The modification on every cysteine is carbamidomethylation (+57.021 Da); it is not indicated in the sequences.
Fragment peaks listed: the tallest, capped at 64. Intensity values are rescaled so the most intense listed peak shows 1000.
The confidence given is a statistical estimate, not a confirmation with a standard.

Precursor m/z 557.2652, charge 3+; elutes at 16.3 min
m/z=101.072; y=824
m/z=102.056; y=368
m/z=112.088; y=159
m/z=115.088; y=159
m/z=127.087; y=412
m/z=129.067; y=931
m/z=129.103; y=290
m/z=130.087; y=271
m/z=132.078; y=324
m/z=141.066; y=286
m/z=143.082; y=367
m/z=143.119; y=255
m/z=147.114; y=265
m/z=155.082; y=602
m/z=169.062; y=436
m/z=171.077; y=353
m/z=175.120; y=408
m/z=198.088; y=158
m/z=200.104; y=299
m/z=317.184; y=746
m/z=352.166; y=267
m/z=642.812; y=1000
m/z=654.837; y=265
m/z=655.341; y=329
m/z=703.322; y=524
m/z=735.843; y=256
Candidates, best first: {"GAAGEPGRDGVPGGPGM[Dioxidation]R": 0.30}
Fragment matches:
m/z=101.072; y=824; assignment=a2
m/z=102.056; y=368; assignment=imm(E)
m/z=112.088; y=159; assignment=imm(R-NH3)
m/z=115.088; y=159; assignment=internal-AA-CO
m/z=127.087; y=412; assignment=internal-PG-CO
m/z=129.067; y=931; assignment=b2
m/z=129.103; y=290; assignment=unassigned
m/z=130.087; y=271; assignment=unassigned
m/z=132.078; y=324; assignment=unassigned
m/z=141.066; y=286; assignment=unassigned
m/z=143.082; y=367; assignment=internal-AA
m/z=143.119; y=255; assignment=unassigned
m/z=147.114; y=265; assignment=unassigned
m/z=155.082; y=602; assignment=internal-PG
m/z=169.062; y=436; assignment=unassigned
m/z=171.077; y=353; assignment=unassigned
m/z=175.120; y=408; assignment=y1
m/z=198.088; y=158; assignment=y3++
m/z=200.104; y=299; assignment=b3
m/z=317.184; y=746; assignment=unassigned
m/z=352.166; y=267; assignment=y7++
m/z=642.812; y=1000; assignment=y13++
m/z=654.837; y=265; assignment=unassigned
m/z=655.341; y=329; assignment=unassigned
m/z=703.322; y=524; assignment=y7
m/z=735.843; y=256; assignment=y15++

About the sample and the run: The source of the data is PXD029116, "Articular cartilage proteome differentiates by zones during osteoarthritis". Derived from Homo sapiens. Sample conditions: material: articular cartilage; extract: deep zone. The proteins underwent trypsin digestion. These spectra were measured on Q Exactive.